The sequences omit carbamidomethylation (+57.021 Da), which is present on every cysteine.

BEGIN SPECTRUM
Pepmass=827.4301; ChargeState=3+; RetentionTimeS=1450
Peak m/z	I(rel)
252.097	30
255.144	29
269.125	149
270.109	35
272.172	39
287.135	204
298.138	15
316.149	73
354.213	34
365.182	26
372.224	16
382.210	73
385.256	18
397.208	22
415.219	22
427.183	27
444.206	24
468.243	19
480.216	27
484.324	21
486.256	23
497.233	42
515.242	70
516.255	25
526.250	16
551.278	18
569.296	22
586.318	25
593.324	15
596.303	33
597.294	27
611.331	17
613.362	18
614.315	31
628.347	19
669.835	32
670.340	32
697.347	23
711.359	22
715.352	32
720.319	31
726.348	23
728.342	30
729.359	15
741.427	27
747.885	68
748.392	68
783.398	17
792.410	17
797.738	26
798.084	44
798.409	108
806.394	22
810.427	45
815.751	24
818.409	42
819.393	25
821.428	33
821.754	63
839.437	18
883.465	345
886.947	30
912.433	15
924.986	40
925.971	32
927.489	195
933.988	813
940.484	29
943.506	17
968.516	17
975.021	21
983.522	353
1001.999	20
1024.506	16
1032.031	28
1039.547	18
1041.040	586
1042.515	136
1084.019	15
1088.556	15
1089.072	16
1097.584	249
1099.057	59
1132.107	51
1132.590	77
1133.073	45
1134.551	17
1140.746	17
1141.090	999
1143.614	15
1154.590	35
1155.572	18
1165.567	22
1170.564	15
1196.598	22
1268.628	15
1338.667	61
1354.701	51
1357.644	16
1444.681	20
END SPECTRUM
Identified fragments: 272.172 (y2), 385.256 (y3), 484.324 (y4), 613.362 (y5), 741.427 (y6), 927.489 (y8), 1042.515 (y9), 1170.564 (y10), 1338.667 (y12), 669.835 (y12 2+), 747.885 (y13 2+), 798.409 (y14 2+), 883.465 (y16 2+), 933.988 (y17 2+), 983.522 (y18 2+), 1041.040 (y19 2+), 1097.584 (y20 2+), 1141.090 (y21 2+), 287.135 (b3), 515.242 (b5), 614.315 (b6), 255.144 (y2-NH3), 1024.506 (y9-H2O), 818.409 (y15-NH3 2+), 924.986 (y17-H2O 2+), 1032.031 (y19-H2O 2+), 1089.072 (y20-NH3 2+), 1132.590 (y21-NH3 2+), 1196.598 (y22-NH3 2+), 269.125 (b3-H2O), 270.109 (b3-NH3), 382.210 (b4-H2O), 497.233 (b5-H2O), 596.303 (b6-H2O), 597.294 (b6-NH3), 697.347 (b7-H2O), 810.427 (b8-H2O), 611.331 (b12-H2O 2+), 586.318 (a6), 821.428 (precursor-H2O 3+), 821.754 (precursor-NH3 3+), 298.138 (internal SLD-H2O), 316.149 (internal SLD), 415.219 (internal SLDV), 444.206 (internal QSLD), 670.340 (y12 2+ 13C), 748.392 (y13 2+ 13C)
Peptide: AQSLDVTLGTRPAQN(deam)GEQEVLPR - 99%
Molecular formula: C104H174N32O38
Error: +0.7 ppm
Matched intensity: 81%
Bonds covered: 17 of 22
Neutral mass: 2479.268 Da
Order not shown by the fragments: A1-Q2, L8-G9, P12-A13, G16-E17, P22-R23

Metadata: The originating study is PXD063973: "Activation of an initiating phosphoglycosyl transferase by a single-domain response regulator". Sample species: Myxococcus xanthus DK 1622. Conditions of this sample: strain: DK1622 background; material: cells. The protease used was trypsin. Fragmentation was carried out by HCD, with Orbitrap Exploris 480 as the instrument.